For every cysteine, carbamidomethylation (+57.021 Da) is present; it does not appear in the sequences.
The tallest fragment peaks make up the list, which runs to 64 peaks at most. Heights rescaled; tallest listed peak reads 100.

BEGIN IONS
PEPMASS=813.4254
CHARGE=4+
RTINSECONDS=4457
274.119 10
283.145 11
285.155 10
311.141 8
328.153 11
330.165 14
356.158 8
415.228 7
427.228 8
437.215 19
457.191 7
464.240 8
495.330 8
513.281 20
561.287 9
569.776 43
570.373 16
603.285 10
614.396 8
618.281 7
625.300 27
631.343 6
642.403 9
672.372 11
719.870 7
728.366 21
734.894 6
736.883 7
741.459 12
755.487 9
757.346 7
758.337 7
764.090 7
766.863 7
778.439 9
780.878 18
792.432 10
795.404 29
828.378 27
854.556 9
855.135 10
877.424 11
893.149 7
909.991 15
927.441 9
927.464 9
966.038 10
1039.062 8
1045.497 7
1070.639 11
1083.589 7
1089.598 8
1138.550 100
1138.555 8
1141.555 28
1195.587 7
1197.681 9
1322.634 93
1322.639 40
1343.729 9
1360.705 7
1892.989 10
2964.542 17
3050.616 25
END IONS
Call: AGASSVSELCIVGKPVIFIPSPNVAEDHQTK
Chance of being right: 0.90
Lower-ranked matches: none in contention
Chemical formula: C143H232N38O46S | Calculated monoisotopic mass: 3249.6704 Da | Mass error: +0.7 ppm | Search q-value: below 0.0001 | Protein: UDP-N-acetylglucosamine--N-acetylmuramyl-(pentapeptide) pyrophosphoryl-undecaprenol N-acetylglucosamine transferase (murG, A5FIY3) | Location: 267-297
What each peak is:
m/z 1138.55: y(10)
m/z 1322.63: y(12)
m/z 569.78: y(10)^2
m/z 828.38: y(7)
m/z 513.28: y(4)
m/z 2964.54: y(27)
m/z 330.17: SEL internal
m/z 927.46: y(8)
m/z 356.16: b(5)-H2O
m/z 1039.06: y(19)^2
m/z 1360.71: b(27)-H2O^2
m/z 757.35: y(6)
m/z 719.87: b(15)-H2O^2
m/z 631.34: y(17)^3
Further peaks fit a co-eluting peptide: VNAM[Oxidation]FSYGIWEYK, 2+, precursor 812.38. Ions: b(3) 285.16, y(4) 625.30, y(6) 795.40, y(8) 1045.50

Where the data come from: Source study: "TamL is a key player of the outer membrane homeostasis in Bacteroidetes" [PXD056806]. Source organism: Flavobacterium johnsoniae. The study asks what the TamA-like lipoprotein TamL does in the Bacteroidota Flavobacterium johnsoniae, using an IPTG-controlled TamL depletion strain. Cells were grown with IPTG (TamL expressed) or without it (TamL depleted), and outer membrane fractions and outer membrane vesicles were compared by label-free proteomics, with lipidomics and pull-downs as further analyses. Sample details: medium: CYE medium. Protein digestion was performed with trypsin. The peptides were measured on timsTOF Pro.